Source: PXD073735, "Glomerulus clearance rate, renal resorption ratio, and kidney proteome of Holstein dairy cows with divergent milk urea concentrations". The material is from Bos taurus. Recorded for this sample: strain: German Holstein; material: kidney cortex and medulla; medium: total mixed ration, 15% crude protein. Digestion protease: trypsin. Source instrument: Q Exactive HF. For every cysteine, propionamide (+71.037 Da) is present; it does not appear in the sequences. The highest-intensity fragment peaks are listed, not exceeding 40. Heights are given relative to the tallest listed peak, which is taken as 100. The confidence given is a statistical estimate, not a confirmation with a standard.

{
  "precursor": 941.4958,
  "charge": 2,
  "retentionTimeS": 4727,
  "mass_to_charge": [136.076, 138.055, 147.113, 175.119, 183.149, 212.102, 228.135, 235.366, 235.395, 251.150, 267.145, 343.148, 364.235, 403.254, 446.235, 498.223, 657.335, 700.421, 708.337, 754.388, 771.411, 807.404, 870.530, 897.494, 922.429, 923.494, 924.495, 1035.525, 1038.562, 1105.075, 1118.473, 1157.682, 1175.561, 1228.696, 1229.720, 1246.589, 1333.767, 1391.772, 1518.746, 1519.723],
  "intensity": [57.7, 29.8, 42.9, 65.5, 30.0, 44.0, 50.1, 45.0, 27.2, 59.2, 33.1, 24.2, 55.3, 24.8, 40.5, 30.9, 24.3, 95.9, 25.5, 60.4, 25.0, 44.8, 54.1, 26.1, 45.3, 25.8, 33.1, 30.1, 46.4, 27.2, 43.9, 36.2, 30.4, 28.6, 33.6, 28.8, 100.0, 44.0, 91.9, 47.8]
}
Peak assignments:
  175.119 y1
  446.235 y4
  708.337 y6
  807.404 y7
  922.429 y8
  1035.525 y9
  1518.746 y14
  251.150 b2
  364.235 b3
  754.388 b14^2+
ID: IHLPSGEILDVFDAAER (confidence 0.90)
Modified residues: none
Share of listed intensity explained: 30%
Bonds covered: 9 of 16
From protein: Cytoplasmic aconitate hydratase (ACO1, Q0VCU1)
Location: 742-758
Observed mass: 1880.977 Da
Termini: one end was not made by the enzyme
Order taken from the database: I1-H2, P4-I8, F12-D13, A15-E16